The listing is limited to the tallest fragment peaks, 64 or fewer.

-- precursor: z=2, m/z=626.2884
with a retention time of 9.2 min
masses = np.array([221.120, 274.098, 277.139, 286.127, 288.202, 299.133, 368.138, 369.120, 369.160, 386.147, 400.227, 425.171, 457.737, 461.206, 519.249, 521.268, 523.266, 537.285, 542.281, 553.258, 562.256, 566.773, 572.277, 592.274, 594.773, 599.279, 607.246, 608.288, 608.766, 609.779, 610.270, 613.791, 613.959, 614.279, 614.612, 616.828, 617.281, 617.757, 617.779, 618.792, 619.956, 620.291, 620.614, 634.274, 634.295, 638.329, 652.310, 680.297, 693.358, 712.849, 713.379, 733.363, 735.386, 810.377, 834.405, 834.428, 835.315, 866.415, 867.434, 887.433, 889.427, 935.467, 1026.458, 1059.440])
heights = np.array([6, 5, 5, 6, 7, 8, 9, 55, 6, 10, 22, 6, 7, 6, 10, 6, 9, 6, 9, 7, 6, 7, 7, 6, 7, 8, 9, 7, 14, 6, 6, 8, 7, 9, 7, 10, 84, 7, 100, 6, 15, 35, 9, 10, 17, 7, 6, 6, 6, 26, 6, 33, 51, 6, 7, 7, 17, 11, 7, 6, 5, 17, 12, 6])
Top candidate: QPC[Carbamidomethyl]MPTHPQR
Confidence in the match: 0.99
Other possibilities: none
Elemental formula: C51H82N18O15S2 | Error: -2.1 ppm | Matched intensity: 47% | Cleavages seen: 7 of 9 | Measured neutral mass: 1250.562 Da | Order not shown by the fragments: P8-R10
Peak assignments: 368.138 b3-H2O, 369.120 b3-NH3, 386.147 b3, 400.227 y3, 537.285 y4, 553.258 y9-H2O^2, 562.256 y9^2, 617.281 p-H2O^2, 617.779 p-NH3^2, 638.329 y5, 735.386 y6, 835.315 b7-NH3, 866.415 y7, 1026.458 y8, 1059.440 b9-H2O

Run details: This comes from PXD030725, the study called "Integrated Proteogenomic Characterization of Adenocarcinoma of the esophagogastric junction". In terms of species, the sample is from Homo sapiens. The sample: material: esophagogastric junction tissue. Protease used: trypsin. Spectra were acquired on autoflex.